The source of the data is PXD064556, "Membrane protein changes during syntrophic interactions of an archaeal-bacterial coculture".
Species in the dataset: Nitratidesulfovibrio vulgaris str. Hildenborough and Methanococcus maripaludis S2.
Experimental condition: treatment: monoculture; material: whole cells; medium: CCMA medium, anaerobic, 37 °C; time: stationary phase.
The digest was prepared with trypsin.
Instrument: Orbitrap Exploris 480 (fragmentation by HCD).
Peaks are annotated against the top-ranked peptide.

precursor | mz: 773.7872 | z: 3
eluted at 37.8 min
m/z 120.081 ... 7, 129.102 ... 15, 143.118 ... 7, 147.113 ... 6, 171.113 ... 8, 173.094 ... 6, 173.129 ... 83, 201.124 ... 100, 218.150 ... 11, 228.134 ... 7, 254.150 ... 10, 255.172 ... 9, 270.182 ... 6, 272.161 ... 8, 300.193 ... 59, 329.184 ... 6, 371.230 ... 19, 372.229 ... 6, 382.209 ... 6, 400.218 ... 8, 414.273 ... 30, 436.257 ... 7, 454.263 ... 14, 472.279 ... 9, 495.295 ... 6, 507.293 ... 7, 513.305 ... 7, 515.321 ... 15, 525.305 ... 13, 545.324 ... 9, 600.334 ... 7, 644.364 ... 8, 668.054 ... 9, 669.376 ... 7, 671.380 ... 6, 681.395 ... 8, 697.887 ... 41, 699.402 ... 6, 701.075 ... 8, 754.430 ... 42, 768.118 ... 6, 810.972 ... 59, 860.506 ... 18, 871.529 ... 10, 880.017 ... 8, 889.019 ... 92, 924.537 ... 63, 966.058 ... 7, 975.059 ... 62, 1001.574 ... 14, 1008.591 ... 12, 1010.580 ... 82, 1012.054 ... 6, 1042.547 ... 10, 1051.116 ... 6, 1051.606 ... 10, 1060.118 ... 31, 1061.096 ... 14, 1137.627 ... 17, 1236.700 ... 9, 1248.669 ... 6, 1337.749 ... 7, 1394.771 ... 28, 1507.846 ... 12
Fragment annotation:
147.113 y1
218.150 y2
414.273 y4
515.321 y5
644.364 y6
871.529 y8
1008.591 y9
1137.627 y10
1236.700 y11
1337.749 y12
669.376 y12++
1394.771 y13
697.887 y13++
1507.846 y14
754.430 y14++
810.972 y15++
860.506 y16++
889.019 y17++
924.537 y18++
975.059 y19++
1010.580 y20++
1060.118 y21++
201.124 b2
300.193 b3
371.230 b4
472.279 b5
600.334 b7
699.402 b8
1051.606 b21++
129.102 y1-H2O
880.017 y17-H2O++
966.058 y19-H2O++
1001.574 y20-H2O++
1051.116 y21-H2O++
454.263 b5-H2O
525.305 b6-H2O
681.395 b8-H2O
173.129 a2
143.118 int. VA-CO
171.113 int. VA
173.094 int. AT
228.134 int. AGV
254.150 int. VAT-H2O
270.182 int. GVL
272.161 int. VAT
329.184 int. TAGV
Likeliest peptide: SLVATAGVLLGTVEHVKETPVAK [confident, 99%]
Modified residues: none; Calculated mass: 2318.3209 Da; Error: +8.1 ppm; Protein match: Diaminopimelate decarboxylase (lysA, Q6LXZ3); Location: 296-318; Precursor neutral mass: 2318.340 Da; Residues whose order the peaks leave open: S1-L2, V16-K17, P20-V21